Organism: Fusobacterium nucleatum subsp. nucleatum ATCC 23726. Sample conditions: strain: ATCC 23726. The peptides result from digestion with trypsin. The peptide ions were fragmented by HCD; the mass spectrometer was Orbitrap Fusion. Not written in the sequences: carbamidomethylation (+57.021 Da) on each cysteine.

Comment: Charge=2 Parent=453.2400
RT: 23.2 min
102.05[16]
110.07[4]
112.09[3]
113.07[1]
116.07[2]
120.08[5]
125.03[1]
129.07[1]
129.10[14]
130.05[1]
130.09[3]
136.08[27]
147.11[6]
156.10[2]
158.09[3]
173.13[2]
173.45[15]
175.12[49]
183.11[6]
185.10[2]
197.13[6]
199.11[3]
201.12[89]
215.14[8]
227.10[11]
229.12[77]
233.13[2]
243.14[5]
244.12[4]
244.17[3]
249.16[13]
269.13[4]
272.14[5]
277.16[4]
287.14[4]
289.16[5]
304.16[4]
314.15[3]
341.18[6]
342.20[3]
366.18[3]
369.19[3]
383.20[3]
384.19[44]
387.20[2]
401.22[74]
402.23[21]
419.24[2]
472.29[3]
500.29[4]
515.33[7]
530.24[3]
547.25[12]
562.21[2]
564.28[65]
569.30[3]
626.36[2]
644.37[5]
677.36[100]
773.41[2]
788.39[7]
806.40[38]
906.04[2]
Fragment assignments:
ion	m/z
y1	175.12
y2	304.16
y3	401.22
y4	564.28
y5	677.36
y6	806.40
b2	229.12
y1-17	158.09
y2-17	287.14
y3-18	383.20
y3-17	384.19
y4-17	547.25
y6-18	788.39
a2	201.12
int(PE-28)	199.11
int(EI-28)	215.14
int(PE)	227.10
int(EI)	243.14
immonium E	102.05
immonium R-17	112.09
immonium Y	136.08
Matches:
* VEIYPER, probability 99%
Elemental formula: C41H64N10O13
Mass error: +0.0 ppm
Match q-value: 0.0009
Another precursor seems to contribute: KGGGSISEEIINR [z=3] - y2 289.16, b5 387.20, b6 500.29, y4 515.33, y5 644.37, y6 773.41